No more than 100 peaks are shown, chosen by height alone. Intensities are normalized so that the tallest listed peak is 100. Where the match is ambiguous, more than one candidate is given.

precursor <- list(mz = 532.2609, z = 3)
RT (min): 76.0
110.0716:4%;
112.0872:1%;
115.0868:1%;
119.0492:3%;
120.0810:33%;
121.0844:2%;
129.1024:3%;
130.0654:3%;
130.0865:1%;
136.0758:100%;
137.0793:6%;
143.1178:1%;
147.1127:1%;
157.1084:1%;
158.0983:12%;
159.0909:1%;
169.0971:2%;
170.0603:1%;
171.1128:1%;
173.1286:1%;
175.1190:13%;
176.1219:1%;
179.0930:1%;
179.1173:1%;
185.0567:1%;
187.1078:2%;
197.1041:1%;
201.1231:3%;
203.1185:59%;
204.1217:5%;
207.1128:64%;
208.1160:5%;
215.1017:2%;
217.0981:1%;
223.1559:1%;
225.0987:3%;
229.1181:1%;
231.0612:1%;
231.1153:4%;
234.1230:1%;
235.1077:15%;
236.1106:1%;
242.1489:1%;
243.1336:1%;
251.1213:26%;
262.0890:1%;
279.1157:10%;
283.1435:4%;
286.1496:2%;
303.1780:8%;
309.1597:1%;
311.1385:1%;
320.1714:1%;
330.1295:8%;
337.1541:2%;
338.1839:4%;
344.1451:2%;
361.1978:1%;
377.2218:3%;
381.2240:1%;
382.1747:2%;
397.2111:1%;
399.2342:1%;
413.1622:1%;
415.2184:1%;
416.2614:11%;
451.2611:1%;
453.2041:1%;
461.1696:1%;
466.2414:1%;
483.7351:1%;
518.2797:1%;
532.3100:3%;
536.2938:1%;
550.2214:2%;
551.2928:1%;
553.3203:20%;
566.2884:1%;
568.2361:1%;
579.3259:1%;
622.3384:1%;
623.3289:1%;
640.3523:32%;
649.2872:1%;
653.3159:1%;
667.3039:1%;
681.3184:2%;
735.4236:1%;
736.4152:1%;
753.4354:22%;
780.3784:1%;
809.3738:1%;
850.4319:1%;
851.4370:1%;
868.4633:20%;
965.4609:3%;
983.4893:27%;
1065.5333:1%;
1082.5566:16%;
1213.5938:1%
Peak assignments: 110.07 is imm H | 112.09 is imm R-NH3 | 120.08 is imm F | 121.08 is imm F iso1 | 136.08 is imm Y | 137.08 is imm Y iso1 | 157.11 is y1-H2O | 173.13 is int. LS-CO | 175.12 is y1 | 176.12 is y1 iso1 | 187.11 is int. VD-CO | 197.10 is int. SH-CO | 201.12 is int. LS | 207.11 is a2 | 208.12 is a2 iso1 | 215.10 is int. VD | 217.10 is b2-H2O | 225.10 is int. SH | 229.12 is int. DL | 231.06 is int. DD | 231.12 is int. MV | 235.11 is b2 | 236.11 is b2 iso1 | 242.15 is int. LQ | 251.12 is int. FM-CO | 279.12 is int. FM | 283.14 is int. YF-CO | 286.15 is y2-NH3 | 303.18 is y2 | 311.14 is int. YF | 320.17 is int. LSH-H2O | 330.13 is int. VDD | 338.18 is int. LSH | 344.15 is int. DDL | 377.22 is y6++ | 382.17 is b3 | 399.23 is y3-NH3 | 416.26 is y3 | 461.17 is int. MVDD | 466.24 is int. SHLQ | 483.74 is y8-NH3++ | 536.29 is y4-NH3 | 553.32 is y4 | 622.34 is y5-H2O | 623.33 is y5-NH3 | 640.35 is y5 | 735.42 is y6-H2O | 736.42 is y6-NH3 | 753.44 is y6 | 851.44 is y7-NH3 | 868.46 is y7 | 983.49 is y8 | 1065.53 is y9-NH3 | 1082.56 is y9 | 1213.59 is y10
Candidate sequences:
* AYFMVDDLSHLQR	99%
Formula: C71H107N19O21S
Theoretical neutral mass: 1593.7610 Da
Matched intensity: 80%
Cleavages seen: 11 of 12
Observed mass: 1593.761 Da

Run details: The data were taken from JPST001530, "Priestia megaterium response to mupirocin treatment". This one is from Priestia megaterium NBRC 15308 = ATCC 14581. Recorded for this sample: strain: NBRC 15308 (ATCC 14581). For digestion, trypsin was used. Spectra from Q Exactive.